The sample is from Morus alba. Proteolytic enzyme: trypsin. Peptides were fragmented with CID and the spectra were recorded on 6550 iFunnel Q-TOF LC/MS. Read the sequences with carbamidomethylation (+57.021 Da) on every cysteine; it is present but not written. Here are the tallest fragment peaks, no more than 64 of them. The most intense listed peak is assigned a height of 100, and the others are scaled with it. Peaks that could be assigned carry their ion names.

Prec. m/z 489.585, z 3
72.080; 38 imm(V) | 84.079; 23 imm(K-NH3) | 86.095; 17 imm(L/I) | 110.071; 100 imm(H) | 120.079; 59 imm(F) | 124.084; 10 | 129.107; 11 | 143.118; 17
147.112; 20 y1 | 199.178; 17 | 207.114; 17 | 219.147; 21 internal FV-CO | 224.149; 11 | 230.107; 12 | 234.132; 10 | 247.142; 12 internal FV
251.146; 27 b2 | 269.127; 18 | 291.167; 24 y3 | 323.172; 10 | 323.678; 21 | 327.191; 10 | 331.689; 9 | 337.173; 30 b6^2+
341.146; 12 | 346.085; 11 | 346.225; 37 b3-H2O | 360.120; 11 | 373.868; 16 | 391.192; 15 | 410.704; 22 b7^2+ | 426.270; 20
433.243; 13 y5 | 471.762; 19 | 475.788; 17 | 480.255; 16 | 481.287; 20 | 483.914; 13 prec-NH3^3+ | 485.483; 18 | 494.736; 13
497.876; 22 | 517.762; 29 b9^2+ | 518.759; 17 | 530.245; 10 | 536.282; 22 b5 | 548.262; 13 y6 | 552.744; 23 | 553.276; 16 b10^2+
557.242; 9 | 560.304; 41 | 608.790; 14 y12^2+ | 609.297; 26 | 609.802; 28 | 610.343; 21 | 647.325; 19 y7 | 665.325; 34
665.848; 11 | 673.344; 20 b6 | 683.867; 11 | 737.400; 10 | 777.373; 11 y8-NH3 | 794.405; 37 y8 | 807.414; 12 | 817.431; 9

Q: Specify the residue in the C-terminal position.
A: K = lysine.

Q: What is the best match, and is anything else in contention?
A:
1. HLIN[Deamidated]GHFVDAASGK (confidence 0.95)

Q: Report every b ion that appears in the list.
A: b2, b5, b6, b7, b9 and b10.

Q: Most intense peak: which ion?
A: What appears at m/z 110.071 is imm(H), namely the immonium ion of histidine.

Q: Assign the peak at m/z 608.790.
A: The identity of the m/z 608.790 peak is y12^2+: the last 12 residues (INGHFVDAASGK), charge 2+.